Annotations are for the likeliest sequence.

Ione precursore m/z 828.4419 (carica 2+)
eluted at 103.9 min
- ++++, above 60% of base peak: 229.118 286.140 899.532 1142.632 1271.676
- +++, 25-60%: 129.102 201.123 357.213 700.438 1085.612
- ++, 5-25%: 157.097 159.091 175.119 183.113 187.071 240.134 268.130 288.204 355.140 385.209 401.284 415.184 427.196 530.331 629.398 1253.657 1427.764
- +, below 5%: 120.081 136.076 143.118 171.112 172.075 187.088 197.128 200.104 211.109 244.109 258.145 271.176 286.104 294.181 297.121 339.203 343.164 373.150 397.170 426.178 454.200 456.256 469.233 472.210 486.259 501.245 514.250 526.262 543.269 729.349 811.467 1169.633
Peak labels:
mz,ion
129.102,GV-CO internal
143.118,AV-CO internal
157.097,GV internal
159.091,imm W
171.112,AV internal
175.119,y1
187.071,EG internal
200.104,AQ internal
201.123,a2
211.109,b2-H2O
229.118,b2
244.109,GW internal
258.145,a3
268.130,b3-H2O
271.176,y2-NH3
286.140,b3
288.204,y2
343.164,GVEG internal
355.140,EGW-H2O internal
357.213,a4
373.150,EGW internal
385.209,b4
401.284,y3
415.184,EGVE internal
486.259,a5
514.250,b5
530.331,y4
629.398,y5
700.438,y6
811.467,y7-NH3
899.532,y8
1085.612,y9
1142.632,y10
1253.657,y11-H2O
1271.676,y11
1427.764,y13
Peptide: VEGVEGWAQAVELLR
Probability correct: 0.99
Molecular formula: C74H118N20O23
Backbone bonds with an ion: 12 of 14
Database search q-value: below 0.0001
Measured neutral mass: 1654.869 Da
Order not fixed by the main ion series: V1-E2, A8-Q9

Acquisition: The sample is from Microbacterium sp. Digested with trypsin. Source instrument: Q Exactive HF.